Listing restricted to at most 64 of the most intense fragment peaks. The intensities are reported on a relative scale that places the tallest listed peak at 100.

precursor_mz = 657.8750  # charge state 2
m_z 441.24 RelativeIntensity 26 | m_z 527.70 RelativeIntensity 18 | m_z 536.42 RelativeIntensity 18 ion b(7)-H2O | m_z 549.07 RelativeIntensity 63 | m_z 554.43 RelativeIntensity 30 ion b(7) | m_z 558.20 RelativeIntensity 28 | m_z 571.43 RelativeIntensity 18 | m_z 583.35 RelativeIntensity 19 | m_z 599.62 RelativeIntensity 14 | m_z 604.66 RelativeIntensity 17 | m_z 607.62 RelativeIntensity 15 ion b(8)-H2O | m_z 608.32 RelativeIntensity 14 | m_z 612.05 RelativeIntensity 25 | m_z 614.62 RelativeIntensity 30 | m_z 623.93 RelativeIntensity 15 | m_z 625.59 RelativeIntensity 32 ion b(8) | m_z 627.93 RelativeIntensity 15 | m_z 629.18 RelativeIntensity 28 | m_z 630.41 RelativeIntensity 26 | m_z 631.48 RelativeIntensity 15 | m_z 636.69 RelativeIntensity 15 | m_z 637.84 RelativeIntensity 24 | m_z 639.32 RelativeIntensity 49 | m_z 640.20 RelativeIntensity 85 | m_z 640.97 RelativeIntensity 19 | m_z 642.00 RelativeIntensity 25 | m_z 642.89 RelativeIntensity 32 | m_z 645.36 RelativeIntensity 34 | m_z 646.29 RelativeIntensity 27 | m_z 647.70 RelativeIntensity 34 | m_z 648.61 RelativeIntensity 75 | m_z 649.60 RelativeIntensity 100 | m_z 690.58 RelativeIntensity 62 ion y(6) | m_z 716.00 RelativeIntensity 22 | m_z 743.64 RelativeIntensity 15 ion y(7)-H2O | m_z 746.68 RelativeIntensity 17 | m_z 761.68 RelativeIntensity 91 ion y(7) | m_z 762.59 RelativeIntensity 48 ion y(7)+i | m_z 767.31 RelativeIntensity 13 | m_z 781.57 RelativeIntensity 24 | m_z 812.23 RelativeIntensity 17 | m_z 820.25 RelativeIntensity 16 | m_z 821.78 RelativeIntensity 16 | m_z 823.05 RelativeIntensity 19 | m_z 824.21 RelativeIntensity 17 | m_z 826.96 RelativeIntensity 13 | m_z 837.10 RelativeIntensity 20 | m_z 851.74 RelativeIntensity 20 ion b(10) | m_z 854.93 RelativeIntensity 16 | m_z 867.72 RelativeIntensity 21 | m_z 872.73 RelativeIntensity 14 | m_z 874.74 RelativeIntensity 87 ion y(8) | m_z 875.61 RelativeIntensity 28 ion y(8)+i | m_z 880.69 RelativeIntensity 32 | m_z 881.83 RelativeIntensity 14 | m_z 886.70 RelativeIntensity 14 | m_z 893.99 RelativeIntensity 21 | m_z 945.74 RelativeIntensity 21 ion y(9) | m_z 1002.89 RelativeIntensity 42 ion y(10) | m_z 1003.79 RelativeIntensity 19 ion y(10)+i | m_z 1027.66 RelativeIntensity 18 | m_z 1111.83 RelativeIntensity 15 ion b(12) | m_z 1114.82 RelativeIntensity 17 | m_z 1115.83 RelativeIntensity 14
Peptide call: LGAAGAIAPEIFGK
Estimated probability: 0.99
Close rivals: -
Elemental formula: C61H99N15O17; Intensity explained: 30%; Backbone bonds with an ion: 7 of 13; Peptide ends: one end was not made by the enzyme

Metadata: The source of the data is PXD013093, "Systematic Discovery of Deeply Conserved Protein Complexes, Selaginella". The sample was obtained from Selaginella moellendorffii. Conditions of this sample: run type: fraction series; material: green tissue; extract: native protein extract, size exclusion chromatography; fraction: SEC fraction 03. Protease: trypsin. Instrument = Orbitrap Fusion Lumos. Fragment m/z values are accurate only to about 0.5.